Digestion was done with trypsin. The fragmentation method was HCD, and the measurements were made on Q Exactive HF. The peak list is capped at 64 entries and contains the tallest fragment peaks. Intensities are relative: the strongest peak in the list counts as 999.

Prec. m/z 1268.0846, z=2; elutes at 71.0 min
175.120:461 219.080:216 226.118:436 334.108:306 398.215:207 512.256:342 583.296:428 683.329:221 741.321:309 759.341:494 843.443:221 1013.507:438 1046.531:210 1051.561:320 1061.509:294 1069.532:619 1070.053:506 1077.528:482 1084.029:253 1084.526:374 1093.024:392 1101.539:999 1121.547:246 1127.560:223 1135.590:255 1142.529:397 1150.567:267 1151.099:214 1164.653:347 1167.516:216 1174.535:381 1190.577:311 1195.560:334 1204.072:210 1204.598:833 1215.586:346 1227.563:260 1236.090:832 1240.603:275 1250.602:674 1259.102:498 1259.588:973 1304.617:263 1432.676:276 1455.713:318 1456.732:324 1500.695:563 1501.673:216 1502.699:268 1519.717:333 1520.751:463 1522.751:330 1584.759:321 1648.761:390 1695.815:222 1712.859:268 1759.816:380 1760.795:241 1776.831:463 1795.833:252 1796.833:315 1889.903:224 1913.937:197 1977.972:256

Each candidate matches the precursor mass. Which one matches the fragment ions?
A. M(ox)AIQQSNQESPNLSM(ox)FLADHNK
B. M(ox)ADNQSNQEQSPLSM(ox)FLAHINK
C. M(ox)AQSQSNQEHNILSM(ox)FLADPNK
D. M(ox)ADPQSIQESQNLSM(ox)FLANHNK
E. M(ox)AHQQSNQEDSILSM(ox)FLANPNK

D, namely M(ox)ADPQSIQESQNLSM(ox)FLANHNK.

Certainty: 0.99
Peak assignments: {"y3": 398.215, "y4": 512.256, "y5": 583.296, "y7": 843.443, "y9": 1077.528, "y10": 1190.577, "y11": 1304.617, "y12": 1432.676, "y13": 1519.717, "y14": 1648.761, "y15": 1776.831, "y16": 1889.903, "y19++": 1101.539, "b2": 219.080, "b3": 334.108, "b7": 759.341, "y9-CH4SO": 1013.507, "y13-NH3": 1502.699, "y15-NH3": 1759.816, "y19-CH4SO++": 1069.532, "y19-NH3++": 1093.024, "b7-H2O": 741.321, "precursor-CH4SO++": 1236.090, "precursor-H2O++": 1259.102, "precursor-NH3++": 1259.588}